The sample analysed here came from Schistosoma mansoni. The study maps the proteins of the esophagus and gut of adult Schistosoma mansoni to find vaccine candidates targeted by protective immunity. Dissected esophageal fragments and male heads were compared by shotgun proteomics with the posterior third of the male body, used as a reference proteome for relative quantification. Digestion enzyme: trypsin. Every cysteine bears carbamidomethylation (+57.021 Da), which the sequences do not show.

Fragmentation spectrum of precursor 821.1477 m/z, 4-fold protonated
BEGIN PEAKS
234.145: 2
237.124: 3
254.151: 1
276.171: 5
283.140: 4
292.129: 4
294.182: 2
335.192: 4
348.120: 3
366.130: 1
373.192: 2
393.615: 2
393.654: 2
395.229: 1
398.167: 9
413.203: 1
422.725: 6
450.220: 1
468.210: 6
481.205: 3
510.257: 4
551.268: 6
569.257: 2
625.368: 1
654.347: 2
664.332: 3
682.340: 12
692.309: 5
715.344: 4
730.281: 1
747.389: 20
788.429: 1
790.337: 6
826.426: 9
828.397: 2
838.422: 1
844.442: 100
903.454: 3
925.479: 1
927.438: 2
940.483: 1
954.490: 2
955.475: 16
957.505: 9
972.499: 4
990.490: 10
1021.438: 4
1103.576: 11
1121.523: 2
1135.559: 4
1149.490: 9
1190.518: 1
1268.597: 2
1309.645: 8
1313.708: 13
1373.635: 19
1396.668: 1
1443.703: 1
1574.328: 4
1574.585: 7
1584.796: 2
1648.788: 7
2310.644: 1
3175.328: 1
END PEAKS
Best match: FKPPTGDTLPM(+15.99)KGFDPGQDTYQPPVTDTSK (90%)
Theoretical neutral mass: 3280.5598 Da | Precursor mass error: +0.6 ppm | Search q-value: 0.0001 | Source protein: Aconitate hydratase, mitochondrial (A0A3Q0KGR3) | Taxon: Schistosoma mansoni | Order not shown by the fragments: F1-K2, P3-L9, P10-T20, P24-V25, S29-K30
Peak labels:
| m/z | ion |
|---|---|
| 234.145 | y2 |
| 276.171 | b2 |
| 283.140 | internal PGQ |
| 292.129 | internal YQ |
| 294.182 | internal PPV |
| 335.192 | y3 |
| 373.192 | internal PM(+15.99)K |
| 395.229 | internal PPVT |
| 398.167 | internal DPGQ |
| 413.203 | internal PVTD |
| 422.725 | y8^2 |
| 450.220 | y4 |
| 468.210 | internal PPTGD |
| 510.257 | internal PPVTD |
| 551.268 | y5 |
| 569.257 | internal PPTGDT |
| 692.309 | internal PM(+15.99)KGFD |
| 747.389 | y7 |
| 844.442 | y8 |
| 940.483 | b9-NH3 |
| 954.490 | y9-H2O |
| 955.475 | y9-NH3 |
| 957.505 | b9 |
| 972.499 | y9 |
| 1135.559 | y10 |